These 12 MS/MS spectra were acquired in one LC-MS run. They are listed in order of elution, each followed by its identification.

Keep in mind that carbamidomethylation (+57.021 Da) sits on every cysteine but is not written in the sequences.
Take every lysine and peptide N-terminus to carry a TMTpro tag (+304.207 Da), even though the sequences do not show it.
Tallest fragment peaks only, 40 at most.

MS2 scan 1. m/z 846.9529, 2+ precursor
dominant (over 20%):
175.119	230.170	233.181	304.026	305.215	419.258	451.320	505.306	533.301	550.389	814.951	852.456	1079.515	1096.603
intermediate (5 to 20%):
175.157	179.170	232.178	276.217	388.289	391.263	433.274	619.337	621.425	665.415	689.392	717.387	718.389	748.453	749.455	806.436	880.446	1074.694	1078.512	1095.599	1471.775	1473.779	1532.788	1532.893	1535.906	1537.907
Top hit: NNPSYM[Oxidation]DVK picked at isotope +1 (99%)
Measured neutral mass: 1691.891 Da (M+1 peak)
Ions assigned:
- whole tag, 305.215
- a1, 391.263
- b1, 419.258
- y1, 451.320
- a2, 505.306
- b2, 533.301
- y2, 550.389
- y3, 665.415
- a4, 689.392
- b4, 717.387
- b4 M+1, 718.389
- y4-64, 748.453
- y4-64 M+1, 749.455
- a5, 852.456
- b5, 880.446
- b7-64, 1078.512
- b7-64 M+1, 1079.515
- y7-64, 1095.599
- y7-64 M+1, 1096.603

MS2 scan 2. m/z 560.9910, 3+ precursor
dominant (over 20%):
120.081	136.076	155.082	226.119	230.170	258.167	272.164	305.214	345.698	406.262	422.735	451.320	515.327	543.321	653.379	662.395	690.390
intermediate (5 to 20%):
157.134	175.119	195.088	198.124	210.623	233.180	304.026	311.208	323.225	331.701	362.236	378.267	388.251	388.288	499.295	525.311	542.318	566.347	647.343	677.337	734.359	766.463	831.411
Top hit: THFPGAISDK (99%)
Precursor error: +1.2 ppm
Measured neutral mass: 1679.951 Da
Ions assigned:
- imm(F), 120.081
- internal-PG, 155.082
- internal-PGA, 226.119
- b2^2, 272.164
- whole tag, 305.214
- b3^2, 345.698
- a1, 378.267
- b1, 406.262
- b5^2, 422.735
- y1, 451.320
- a2, 515.327
- b2-18, 525.311
- b2, 543.321
- y2, 566.347
- y3, 653.379
- a3, 662.395
- b3, 690.390
- y4, 766.463

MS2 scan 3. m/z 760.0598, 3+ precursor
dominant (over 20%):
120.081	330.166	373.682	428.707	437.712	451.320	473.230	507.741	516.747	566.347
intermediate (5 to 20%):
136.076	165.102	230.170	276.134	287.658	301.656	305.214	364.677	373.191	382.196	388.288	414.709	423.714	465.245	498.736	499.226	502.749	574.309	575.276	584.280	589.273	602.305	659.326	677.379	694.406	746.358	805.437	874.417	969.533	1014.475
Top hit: CHGSQASYLFQQDK picked at isotope +1 (99%)
Measured neutral mass: 2277.158 Da (M+1 peak)
Ions assigned:
- imm(F), 120.081
- imm(Y), 136.076
- internal-FQ, 276.134
- b2^2, 301.656
- whole tag, 305.214
- b3^2, 330.166
- b4-18^2, 364.677
- b4^2, 373.682
- b5-18^2, 428.707
- b5^2, 437.712
- y1, 451.320
- b1, 465.245
- b6^2, 473.230
- b7-18^2, 507.741
- b7^2, 516.747
- y2, 566.347
- a2, 574.309
- b8-18^2, 589.273
- b2, 602.305
- b3, 659.326
- y3-17, 677.379
- y3, 694.406
- b4, 746.358
- y4-17, 805.437
- b5, 874.417
- y5, 969.533
- b7-18, 1014.475

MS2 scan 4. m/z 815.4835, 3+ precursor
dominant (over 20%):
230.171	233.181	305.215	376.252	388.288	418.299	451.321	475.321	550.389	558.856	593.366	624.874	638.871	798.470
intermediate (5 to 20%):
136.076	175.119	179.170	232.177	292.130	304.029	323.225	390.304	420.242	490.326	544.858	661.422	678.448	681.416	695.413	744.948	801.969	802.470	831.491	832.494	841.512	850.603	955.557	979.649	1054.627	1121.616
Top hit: LKEHCIVNYQVK picked at isotope +1 (99%)
Measured neutral mass: 2443.429 Da (M+1 peak)
Ions assigned:
- imm(Y), 136.076
- internal-YQ, 292.130
- whole tag, 305.215
- a1, 390.304
- b1, 418.299
- y1, 451.321
- b3^2, 490.326
- y2, 550.389
- b4^2, 558.856
- b5^2, 638.871
- y3-17, 661.422
- y3, 678.448
- b6^2, 695.413
- b7^2, 744.948
- b8^2, 801.969
- b8^2 M+1, 802.470
- y4, 841.512
- b2, 850.603
- y5, 955.557
- b3, 979.649
- y6, 1054.627

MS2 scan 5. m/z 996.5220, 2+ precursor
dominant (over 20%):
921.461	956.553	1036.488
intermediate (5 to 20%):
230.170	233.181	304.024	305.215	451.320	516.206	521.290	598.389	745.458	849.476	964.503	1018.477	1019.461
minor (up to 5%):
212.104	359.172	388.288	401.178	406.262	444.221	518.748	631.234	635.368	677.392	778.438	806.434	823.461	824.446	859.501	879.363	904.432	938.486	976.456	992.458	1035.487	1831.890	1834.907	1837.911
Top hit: TDREDDPNFFK (99%)
Precursor error: +2.5 ppm
Measured neutral mass: 1991.029 Da
Ions assigned:
- internal-PN, 212.104
- whole tag, 305.215
- internal-PNF, 359.172
- internal-DRE, 401.178
- b1, 406.262
- y1, 451.320
- internal-DRED, 516.206
- b6^2, 518.748
- b2, 521.290
- y2, 598.389
- b3, 677.392
- y3, 745.458
- a4, 778.438
- b4, 806.434
- y4, 859.501
- b5-17, 904.432
- b5, 921.461
- y5, 956.553
- b6-18, 1018.477
- b6-17, 1019.461
- b6, 1036.488

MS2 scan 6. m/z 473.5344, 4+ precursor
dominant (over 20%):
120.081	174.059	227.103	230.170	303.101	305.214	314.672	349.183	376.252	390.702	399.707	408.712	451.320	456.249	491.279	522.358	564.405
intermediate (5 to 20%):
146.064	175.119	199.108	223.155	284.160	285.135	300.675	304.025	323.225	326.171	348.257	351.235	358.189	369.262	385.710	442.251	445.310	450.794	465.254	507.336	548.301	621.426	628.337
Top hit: ADHSTLLFHLK picked at isotope +1 (99%)
Measured neutral mass: 1890.108 Da (M+1 peak)
Ions assigned:
- imm(F), 120.081
- internal-FH, 285.135
- whole tag, 305.214
- b3^2, 314.672
- a1, 348.257
- b4-18^2, 349.183
- y3^2, 351.235
- b4^2, 358.189
- b1, 376.252
- b5-18^2, 399.707
- b5^2, 408.712
- y1, 451.320
- b6-18^2, 456.249
- b6^2, 465.254
- b2, 491.279
- y2, 564.405
- b3, 628.337

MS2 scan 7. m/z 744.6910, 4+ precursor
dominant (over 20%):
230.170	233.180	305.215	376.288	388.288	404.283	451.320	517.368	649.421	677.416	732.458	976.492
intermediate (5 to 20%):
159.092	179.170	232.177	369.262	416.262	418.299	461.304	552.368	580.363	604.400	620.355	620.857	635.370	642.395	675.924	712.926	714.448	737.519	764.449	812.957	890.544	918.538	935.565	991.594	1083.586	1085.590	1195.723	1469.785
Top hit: VLSQWKPEDSKDPTK picked at isotope +1 (99%)
Measured neutral mass: 2974.735 Da (M+1 peak)
Ions assigned:
- imm(W), 159.092
- whole tag, 305.215
- a1, 376.288
- b1, 404.283
- y1, 451.320
- b2, 517.368
- y2, 552.368
- b3, 604.400
- internal-DSK, 635.370
- y6^2, 642.395
- y3, 649.421
- b6^2, 675.924
- b4-18, 714.448
- b4, 732.458
- y4, 764.449
- y9^2, 812.957
- a5, 890.544
- b5, 918.538
- internal-PEDSKD, 976.492

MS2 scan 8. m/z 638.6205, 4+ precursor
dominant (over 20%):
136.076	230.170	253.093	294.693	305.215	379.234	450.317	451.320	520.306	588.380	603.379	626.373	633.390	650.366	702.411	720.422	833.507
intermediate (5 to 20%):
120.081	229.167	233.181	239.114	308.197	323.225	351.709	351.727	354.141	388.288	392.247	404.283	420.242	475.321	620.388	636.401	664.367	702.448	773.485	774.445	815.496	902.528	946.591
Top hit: SQLSLLTHDPPLAVADHK picked at isotope +1 (99%)
Measured neutral mass: 2550.453 Da (M+1 peak)
Ions assigned:
- internal-TH, 239.114
- internal-HD, 253.093
- y2^2, 294.693
- whole tag, 305.215
- internal-PPL, 308.197
- internal-THD, 354.141
- internal-PPLA, 379.234
- b1, 392.247
- y1, 451.320
- b2, 520.306
- y2, 588.380
- y9^2, 626.373
- b3, 633.390
- b9^2, 650.366
- b4-18, 702.411
- b4, 720.422
- y4, 774.445
- b5-18, 815.496
- b5, 833.507
- b6, 946.591

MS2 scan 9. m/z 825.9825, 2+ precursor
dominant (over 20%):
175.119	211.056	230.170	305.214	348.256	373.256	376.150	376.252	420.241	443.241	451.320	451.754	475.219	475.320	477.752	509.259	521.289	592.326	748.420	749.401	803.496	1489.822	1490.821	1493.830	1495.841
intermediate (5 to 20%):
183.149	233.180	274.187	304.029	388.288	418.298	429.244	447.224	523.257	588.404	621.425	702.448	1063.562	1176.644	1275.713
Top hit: AVINTVPYDVVR picked at isotope +1 (99%)
Measured neutral mass: 1649.950 Da (M+1 peak)
Ions assigned:
- y1, 175.119
- y2, 274.187
- whole tag, 305.214
- a1, 348.256
- y3, 373.256
- internal-PYD, 376.150
- b1, 376.252
- internal-VPYD, 475.219
- b2, 475.320
- b3, 588.404
- b4, 702.448
- b5, 803.496

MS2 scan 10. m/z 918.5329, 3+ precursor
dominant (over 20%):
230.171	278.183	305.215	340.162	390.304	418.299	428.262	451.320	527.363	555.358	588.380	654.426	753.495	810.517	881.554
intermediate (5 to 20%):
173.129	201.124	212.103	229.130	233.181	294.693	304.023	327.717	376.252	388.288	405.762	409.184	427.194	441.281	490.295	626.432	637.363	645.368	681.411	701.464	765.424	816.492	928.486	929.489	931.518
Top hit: LHVVGAPGGQSLSLSLDDLHK picked at isotope +2 (99%)
Measured neutral mass: 2752.577 Da (M+2 peak)
Ions assigned:
- internal-SL-28, 173.129
- internal-SL, 201.124
- internal-PGG, 212.103
- b2^2, 278.183
- y2^2, 294.693
- whole tag, 305.215
- b3^2, 327.717
- internal-PGGQ, 340.162
- a1, 390.304
- b5^2, 405.762
- b1, 418.299
- internal-PGGQS, 427.194
- b6^2, 441.281
- y1, 451.320
- a2, 527.363
- b2, 555.358
- y2, 588.380
- a3, 626.432
- b11-18^2, 645.368
- b3, 654.426
- y3, 701.464
- b4, 753.495
- b5, 810.517
- y4, 816.492
- b6, 881.554
- y5, 931.518

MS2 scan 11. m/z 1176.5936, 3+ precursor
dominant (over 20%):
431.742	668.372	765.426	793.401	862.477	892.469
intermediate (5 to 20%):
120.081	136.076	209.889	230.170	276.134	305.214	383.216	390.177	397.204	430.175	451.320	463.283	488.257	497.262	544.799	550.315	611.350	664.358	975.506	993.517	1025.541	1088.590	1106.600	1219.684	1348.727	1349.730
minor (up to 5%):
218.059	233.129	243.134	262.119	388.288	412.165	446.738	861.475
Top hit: GTSNEVTLLELGCGTGANFQFYPPGCK picked at isotope +2 (90%) or GTSNEVTLLELGCGTGAN[Deamidated]FQFYPPGCK picked at isotope +1 (5%)
Deamidation and a 13C precursor both add about 1 Da.
Measured neutral mass: 3526.759 Da (M+2 peak)
Ions assigned (top candidate):
- imm(F), 120.081
- imm(Y), 136.076
- internal-GC, 218.059
- internal-LE, 243.134
- internal-NF, 262.119
- internal-FQ, 276.134
- whole tag, 305.214
- y4^2, 383.216
- internal-NFQ, 390.177
- internal-PPGC, 412.165
- y5^2, 431.742
- y1, 451.320
- b2, 463.283
- b3, 550.315
- y2, 611.350
- b4, 664.358
- y3, 668.372
- y4, 765.426
- b5, 793.401
- y5, 862.477
- b6, 892.469
- b7-18, 975.506
- b7, 993.517
- y6, 1025.541
- b8-18, 1088.590
- b8, 1106.600
- b9, 1219.684
- b10, 1348.727
- b10 M+1, 1349.730

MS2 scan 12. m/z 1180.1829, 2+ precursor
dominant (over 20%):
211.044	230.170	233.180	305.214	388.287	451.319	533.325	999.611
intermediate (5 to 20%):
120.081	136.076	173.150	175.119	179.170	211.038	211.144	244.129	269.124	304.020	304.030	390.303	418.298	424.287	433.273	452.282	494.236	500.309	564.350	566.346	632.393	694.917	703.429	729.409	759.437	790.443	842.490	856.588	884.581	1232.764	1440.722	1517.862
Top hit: FKDIFQEIYDK picked at isotope +1 (98%)
Measured neutral mass: 2358.351 Da (M+1 peak)
Ions assigned:
- imm(F), 120.081
- imm(Y), 136.076
- whole tag, 305.214
- a1, 424.287
- y1, 451.319
- b1, 452.282
- y2, 566.346
- y3, 729.409
- y4, 842.490
- a2, 856.588
- b2, 884.581
- b3, 999.611

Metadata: The sample derives from Rattus norvegicus. Experimental condition: strain: Wistar (RjHan:WI), male; material: liver; fraction: 1. Proteins were subjected to digestion with trypsin. Acquisition details: instrument Q Exactive HF, fragmentation HCD.